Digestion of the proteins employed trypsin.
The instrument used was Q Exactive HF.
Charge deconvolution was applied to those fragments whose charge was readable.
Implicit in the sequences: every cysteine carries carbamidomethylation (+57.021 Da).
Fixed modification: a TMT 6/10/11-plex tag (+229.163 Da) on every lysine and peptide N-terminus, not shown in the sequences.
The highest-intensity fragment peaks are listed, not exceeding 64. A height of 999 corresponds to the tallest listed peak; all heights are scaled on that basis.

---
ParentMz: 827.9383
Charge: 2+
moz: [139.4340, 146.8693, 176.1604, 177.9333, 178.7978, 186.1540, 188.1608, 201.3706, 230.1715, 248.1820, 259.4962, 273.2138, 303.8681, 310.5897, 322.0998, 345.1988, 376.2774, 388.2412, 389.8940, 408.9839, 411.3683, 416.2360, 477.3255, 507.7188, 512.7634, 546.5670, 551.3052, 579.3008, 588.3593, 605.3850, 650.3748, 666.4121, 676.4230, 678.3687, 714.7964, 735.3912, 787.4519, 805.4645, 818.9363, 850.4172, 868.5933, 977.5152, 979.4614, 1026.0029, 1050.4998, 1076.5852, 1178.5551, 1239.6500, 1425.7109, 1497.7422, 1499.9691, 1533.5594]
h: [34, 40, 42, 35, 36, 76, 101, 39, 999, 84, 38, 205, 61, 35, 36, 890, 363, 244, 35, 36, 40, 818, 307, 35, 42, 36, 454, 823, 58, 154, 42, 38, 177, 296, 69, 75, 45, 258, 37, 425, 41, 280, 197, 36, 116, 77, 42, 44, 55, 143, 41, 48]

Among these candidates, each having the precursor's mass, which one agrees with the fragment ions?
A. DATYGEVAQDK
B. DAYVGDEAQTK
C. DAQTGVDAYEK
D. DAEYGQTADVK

B, namely DAYVGDEAQTK. How many b and y ions does each candidate match? 4 for A, 17 for B, 4 for C and 4 for D.

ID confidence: almost certain
Labelled peaks: 230.1715 tag ion | 345.1988 b1 | 376.2774 y1 | 388.2412 a2 | 416.2360 b2 | 477.3255 y2 | 551.3052 a3 | 579.3008 b3 | 588.3593 y3-17 | 605.3850 y3 | 650.3748 a4 | 676.4230 y4 | 678.3687 b4 | 735.3912 b5 | 787.4519 y5-18 | 805.4645 y5 | 818.9363 parent-18^2+ | 850.4172 b6 | 977.5152 y7 | 979.4614 b7 | 1050.4998 b8 | 1076.5852 y8 | 1178.5551 b9 | 1239.6500 y9